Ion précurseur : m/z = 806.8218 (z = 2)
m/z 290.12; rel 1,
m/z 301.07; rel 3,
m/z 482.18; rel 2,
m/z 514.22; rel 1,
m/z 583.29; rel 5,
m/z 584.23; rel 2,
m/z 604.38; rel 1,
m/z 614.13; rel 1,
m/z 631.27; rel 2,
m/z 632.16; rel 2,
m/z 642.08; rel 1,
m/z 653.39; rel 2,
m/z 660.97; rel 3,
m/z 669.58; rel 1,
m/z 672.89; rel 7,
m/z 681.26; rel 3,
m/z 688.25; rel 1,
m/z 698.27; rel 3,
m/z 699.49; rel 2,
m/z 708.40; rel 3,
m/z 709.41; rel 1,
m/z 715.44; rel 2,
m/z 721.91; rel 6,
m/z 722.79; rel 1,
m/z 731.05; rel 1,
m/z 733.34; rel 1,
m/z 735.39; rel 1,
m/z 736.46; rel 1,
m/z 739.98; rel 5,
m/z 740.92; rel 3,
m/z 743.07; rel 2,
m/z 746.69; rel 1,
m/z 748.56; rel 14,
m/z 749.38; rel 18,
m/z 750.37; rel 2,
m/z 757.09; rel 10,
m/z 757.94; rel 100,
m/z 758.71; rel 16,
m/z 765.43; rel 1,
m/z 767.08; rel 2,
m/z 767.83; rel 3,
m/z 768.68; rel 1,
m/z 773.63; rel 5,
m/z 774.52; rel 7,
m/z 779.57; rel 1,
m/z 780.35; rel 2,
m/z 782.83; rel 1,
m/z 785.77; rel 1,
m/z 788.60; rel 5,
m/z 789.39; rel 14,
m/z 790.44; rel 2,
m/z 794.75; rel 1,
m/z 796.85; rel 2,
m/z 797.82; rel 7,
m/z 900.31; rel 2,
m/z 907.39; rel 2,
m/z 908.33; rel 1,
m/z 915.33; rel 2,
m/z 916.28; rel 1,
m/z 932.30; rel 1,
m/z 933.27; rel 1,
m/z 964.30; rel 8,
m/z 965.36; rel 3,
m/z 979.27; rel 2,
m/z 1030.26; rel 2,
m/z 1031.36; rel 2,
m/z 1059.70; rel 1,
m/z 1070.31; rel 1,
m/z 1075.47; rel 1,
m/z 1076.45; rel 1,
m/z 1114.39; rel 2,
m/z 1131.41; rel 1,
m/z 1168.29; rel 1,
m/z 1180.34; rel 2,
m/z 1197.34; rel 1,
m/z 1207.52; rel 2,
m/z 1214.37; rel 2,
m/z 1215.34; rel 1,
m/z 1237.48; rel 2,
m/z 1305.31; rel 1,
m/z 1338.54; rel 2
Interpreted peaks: {"301.07": "y3", "482.18": "y4", "681.26": "y6", "964.30": "y9", "1237.48": "y12", "583.29": "y6-H3PO4", "1214.37": "b12-H3PO4", "757.94": "p-H3PO4 2+", "797.82": "p-H2O 2+", "584.23": "y6-H3PO4 M+1", "965.36": "y9 M+1", "1215.34": "b12-H3PO4 M+1"}
Putative peptide: C(cam)NTGSEGPEAQT(ph)PGK
Conf.: very strong, 99%
Formula: C60H98N19O29PS
Precursor mass error: +3.4 ppm
Backbone bonds with an ion: 5 of 14
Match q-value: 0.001
Species: Mus musculus
Residues the ladder does not order: C1-T3, G4-E6, G7-E9, A10-Q11, P13-K15

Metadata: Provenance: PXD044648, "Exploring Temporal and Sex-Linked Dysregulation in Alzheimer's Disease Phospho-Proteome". The sample under study is from Mus musculus. Recorded for this sample: material: hippocampus; time: 9 months of age; extract: TiO2-enriched phosphopeptides. The proteins underwent trypsin digestion. Instrument used: LTQ Orbitrap Elite. Fragmentation used: CID. Fragment m/z values are accurate only to about 0.5.